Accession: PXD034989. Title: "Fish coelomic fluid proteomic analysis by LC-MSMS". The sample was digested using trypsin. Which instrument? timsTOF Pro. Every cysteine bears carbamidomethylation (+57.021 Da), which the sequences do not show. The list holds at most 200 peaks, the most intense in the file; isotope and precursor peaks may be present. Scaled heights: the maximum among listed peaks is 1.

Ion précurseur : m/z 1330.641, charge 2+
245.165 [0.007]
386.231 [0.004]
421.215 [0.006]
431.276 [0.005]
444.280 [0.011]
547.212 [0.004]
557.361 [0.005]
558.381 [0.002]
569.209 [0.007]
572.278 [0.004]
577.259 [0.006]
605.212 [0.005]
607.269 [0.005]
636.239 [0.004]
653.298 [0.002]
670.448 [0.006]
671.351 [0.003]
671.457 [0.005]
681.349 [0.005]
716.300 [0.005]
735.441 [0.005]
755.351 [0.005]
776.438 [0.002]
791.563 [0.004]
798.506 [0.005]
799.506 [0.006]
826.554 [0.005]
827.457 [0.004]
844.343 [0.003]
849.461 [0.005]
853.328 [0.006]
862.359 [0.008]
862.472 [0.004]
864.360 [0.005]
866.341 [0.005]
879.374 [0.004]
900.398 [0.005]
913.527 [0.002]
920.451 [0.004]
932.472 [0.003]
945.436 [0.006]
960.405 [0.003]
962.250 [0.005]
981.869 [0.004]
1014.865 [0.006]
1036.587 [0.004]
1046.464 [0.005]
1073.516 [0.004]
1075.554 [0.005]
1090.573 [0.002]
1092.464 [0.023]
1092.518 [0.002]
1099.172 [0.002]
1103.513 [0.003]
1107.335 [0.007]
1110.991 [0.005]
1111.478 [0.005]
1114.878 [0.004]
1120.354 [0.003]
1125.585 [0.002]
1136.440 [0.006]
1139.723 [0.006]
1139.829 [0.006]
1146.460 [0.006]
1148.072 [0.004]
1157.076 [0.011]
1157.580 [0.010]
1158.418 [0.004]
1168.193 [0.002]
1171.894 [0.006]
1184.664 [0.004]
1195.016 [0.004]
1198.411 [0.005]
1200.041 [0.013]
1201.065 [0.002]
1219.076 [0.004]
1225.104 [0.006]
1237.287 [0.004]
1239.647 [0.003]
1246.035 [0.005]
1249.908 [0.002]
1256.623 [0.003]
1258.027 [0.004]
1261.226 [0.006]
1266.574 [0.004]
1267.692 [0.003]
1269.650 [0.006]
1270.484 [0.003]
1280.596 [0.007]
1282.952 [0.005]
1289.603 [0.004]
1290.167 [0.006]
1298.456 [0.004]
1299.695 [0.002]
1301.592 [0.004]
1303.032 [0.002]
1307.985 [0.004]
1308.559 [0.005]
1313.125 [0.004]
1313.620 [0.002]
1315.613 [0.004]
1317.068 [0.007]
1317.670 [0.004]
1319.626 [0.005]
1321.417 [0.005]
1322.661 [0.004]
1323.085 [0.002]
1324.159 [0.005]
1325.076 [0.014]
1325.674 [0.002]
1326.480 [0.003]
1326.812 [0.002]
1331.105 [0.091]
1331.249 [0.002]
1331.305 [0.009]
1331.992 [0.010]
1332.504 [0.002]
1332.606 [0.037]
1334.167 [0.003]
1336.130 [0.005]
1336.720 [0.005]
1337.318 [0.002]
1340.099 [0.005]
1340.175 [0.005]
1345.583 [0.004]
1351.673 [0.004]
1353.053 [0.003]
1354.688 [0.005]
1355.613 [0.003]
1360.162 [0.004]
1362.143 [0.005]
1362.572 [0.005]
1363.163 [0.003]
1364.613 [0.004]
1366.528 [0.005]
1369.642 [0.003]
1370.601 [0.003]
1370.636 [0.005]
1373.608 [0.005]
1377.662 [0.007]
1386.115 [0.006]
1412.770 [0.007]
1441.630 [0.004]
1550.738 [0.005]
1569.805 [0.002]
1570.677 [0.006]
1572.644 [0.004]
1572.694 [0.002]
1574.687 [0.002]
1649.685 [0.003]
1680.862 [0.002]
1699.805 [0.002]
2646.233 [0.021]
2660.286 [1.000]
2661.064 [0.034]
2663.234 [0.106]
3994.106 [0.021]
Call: GGVM(+15.99)GESVENCLNLDGVDQLISLPK (possible, 60%)
Peak identities:
m/z 444.28: y4
m/z 557.36: y5
m/z 670.45: y6
m/z 798.51: y7
m/z 913.53: y8
m/z 1184.66: y11
m/z 547.21: b6
m/z 862.36: b9
m/z 1136.44: b11
m/z 844.34: b9-H2O
m/z 2660.29: precursor
m/z 671.46: y6 isotope